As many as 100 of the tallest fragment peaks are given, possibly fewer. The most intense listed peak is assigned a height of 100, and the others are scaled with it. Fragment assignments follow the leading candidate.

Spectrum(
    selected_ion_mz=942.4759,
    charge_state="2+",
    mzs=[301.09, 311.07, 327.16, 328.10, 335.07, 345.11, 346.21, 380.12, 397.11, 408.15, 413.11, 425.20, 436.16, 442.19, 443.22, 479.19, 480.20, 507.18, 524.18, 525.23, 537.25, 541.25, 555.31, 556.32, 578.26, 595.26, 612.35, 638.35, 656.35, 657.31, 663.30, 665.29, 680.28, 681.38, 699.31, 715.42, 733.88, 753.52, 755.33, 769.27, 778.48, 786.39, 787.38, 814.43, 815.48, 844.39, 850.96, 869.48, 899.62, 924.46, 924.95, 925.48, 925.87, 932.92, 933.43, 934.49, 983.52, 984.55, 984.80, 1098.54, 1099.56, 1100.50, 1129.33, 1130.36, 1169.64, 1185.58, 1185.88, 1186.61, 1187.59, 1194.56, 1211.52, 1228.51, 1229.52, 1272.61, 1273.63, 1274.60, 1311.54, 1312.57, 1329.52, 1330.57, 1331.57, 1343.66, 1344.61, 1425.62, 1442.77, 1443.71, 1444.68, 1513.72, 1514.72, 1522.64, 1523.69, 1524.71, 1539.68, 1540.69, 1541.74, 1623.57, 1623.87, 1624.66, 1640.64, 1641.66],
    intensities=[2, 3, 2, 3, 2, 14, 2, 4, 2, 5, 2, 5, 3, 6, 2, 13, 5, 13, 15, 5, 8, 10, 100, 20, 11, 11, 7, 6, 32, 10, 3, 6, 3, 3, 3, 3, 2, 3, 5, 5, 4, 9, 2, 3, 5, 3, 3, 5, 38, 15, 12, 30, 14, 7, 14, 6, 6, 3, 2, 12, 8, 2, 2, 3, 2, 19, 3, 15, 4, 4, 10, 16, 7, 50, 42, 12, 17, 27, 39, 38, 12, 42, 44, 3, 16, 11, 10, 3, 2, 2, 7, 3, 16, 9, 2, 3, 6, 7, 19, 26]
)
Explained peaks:
y3: 345.11
y5: 555.31
y6: 656.35
y7: 755.33
y8: 869.48
y9: 983.52
y10: 1098.54
y11: 1185.58
y12: 1272.61
y13: 1343.66
y14: 1442.77
y15: 1513.72
y16++: 814.43
b5: 442.19
b6: 541.25
b7: 612.35
b8: 699.31
b9: 786.39
b13: 1228.51
b14: 1329.52
b16: 1539.68
b17: 1640.64
y3-H2O: 327.16
y3-NH3: 328.10
y5-H2O: 537.25
y6-H2O: 638.35
y14-NH3: 1425.62
b5-NH3: 425.20
b6-NH3: 524.18
b7-NH3: 595.26
b9-NH3: 769.27
b13-NH3: 1211.52
b14-H2O: 1311.54
b14-NH3: 1312.57
b16-NH3: 1522.64
p-H2O++: 933.43
b5 M+1: 443.22
b6-NH3 M+1: 525.23
y5 M+1: 556.32
y6 M+1: 657.31
b9 M+1: 787.38
y9 M+1: 984.55
y10 M+1: 1099.56
b13 M+1: 1229.52
y12 M+1: 1273.63
b14 M+1: 1330.57
y13 M+1: 1344.61
y14 M+1: 1443.71
y15 M+1: 1514.72
b16 M+1: 1540.69
Best match: ANANAVASSDNNVTPLTPK 99%
Calculated monoisotopic mass: 1882.9385 Da
Error: -0.6 ppm
Source protein: Uncharacterized protein (BAE27_08040, A0A1E7YMT1)
Position in protein: 2-20

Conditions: Organism(s): Acidithiobacillus caldus. Digestion enzyme: trypsin. Data were collected on LTQ Orbitrap Elite. Low-resolution MS/MS; allow 0.5 m/z on fragment masses.